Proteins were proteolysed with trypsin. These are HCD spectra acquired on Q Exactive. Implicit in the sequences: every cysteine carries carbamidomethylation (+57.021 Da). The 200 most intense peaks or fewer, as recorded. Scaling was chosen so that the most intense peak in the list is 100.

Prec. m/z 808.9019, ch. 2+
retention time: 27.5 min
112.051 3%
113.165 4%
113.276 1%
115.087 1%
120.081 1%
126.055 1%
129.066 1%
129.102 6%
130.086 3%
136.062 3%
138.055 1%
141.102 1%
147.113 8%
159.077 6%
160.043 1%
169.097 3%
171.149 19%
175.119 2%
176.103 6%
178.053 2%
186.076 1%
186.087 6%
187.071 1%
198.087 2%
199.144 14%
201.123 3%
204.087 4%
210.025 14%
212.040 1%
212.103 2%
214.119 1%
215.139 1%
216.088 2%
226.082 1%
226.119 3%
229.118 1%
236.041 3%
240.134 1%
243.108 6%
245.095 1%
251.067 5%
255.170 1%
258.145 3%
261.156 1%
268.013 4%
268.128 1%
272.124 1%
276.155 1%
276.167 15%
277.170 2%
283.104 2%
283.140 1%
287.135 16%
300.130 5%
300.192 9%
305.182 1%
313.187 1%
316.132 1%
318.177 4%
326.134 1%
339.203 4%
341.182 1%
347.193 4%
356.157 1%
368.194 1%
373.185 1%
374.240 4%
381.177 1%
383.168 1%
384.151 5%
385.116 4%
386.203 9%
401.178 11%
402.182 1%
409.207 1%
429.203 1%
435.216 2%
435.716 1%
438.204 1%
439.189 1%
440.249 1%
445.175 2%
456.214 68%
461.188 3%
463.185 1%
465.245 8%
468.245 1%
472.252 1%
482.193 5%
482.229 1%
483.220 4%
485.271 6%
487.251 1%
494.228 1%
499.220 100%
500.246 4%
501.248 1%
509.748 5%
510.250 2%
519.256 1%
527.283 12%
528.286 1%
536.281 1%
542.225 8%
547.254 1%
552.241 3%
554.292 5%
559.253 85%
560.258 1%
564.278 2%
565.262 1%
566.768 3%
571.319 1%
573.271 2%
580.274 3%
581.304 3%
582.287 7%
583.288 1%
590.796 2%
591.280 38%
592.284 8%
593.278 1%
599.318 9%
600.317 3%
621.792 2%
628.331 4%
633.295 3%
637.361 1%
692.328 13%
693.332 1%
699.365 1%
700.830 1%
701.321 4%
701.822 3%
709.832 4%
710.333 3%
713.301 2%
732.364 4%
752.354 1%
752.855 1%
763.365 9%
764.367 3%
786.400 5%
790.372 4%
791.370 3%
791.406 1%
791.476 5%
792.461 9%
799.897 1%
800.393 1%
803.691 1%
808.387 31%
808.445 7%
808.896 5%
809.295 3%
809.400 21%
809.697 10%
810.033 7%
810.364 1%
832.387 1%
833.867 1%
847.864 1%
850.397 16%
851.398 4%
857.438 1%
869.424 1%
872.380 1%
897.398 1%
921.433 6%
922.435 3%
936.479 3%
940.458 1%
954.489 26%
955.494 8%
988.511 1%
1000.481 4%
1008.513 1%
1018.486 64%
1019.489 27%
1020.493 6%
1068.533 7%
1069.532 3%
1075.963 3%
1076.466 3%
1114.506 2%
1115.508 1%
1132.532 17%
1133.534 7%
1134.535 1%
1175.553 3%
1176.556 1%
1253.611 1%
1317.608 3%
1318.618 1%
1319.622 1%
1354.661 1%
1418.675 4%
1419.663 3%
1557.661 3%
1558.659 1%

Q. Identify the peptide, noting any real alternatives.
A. VVTGQNPASATPM(+15.99)AEK
Probability: 99%
Close rivals: none found

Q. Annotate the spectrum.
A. 147.113 = y1, 276.155 = y2, 347.193 = y3, 494.228 = y4, 591.280 = y5, 692.328 = y6, 763.365 = y7, 850.397 = y8, 921.433 = y9, 1018.486 = y10, 509.748 = y10++, 1132.532 = y11, 566.768 = y11++, 1317.608 = y13, 709.832 = y14++, 199.144 = b2, 300.192 = b3, 485.271 = b5, 599.318 = b6, 129.102 = y1-H2O, 130.086 = y1-NH3, 258.145 = y2-H2O, 527.283 = y5-CH4SO, 573.271 = y5-H2O, 628.331 = y6-CH4SO, 699.365 = y7-CH4SO, 786.400 = y8-CH4SO, 832.387 = y8-H2O, 857.438 = y9-CH4SO, 954.489 = y10-CH4SO, 1000.481 = y10-H2O, 1068.533 = y11-CH4SO, 621.792 = y12-H2O++, 1253.611 = y13-CH4SO, 1354.661 = y14-CH4SO, 700.830 = y14-H2O++, 701.321 = y14-NH3++, 339.203 = b4-H2O, 468.245 = b5-NH3, 581.304 = b6-H2O, 582.287 = b6-NH3, 1008.513 = b11-H2O, 171.149 = a2, 571.319 = a6, 799.897 = p-H2O++, 808.896 = p++, 283.140 = internal NPA, 287.135 = internal TGQ, 300.130 = internal GQN, 316.132 = internal PM(+15.99)A, 386.203 = internal VTGQ, 401.178 = internal TGQN, 445.175 = internal PM(+15.99)AE, 402.182 = internal TGQN M+1, 510.250 = y10++ M+1, 528.286 = y5-CH4SO M+1, 583.288 = b6-NH3 M+1, 592.284 = y5 M+1, 600.317 = b6 M+1, 693.332 = y6 M+1, 701.822 = y14-NH3++ M+1, 710.333 = y14++ M+1, 764.367 = y7 M+1, 800.393 = p-H2O++ M+1, 851.398 = y8 M+1, 922.435 = y9 M+1, 955.494 = y10-CH4SO M+1, 1019.489 = y10 M+1, 1020.493 = y10 M+2, 1069.532 = y11-CH4SO M+1, 1133.534 = y11 M+1, 1134.535 = y11 M+2, 1318.618 = y13 M+1, 1319.622 = y13 M+2

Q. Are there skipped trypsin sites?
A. There are none.

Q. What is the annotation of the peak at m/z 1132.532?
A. It is y11 at m/z 1132.532: the last 11 residues (NPASATPMAEK), charge 1+.

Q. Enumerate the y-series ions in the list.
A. y1, y2, y3, y4, y5, y6, y7, y8, y9, y10, y11, y13 and y14.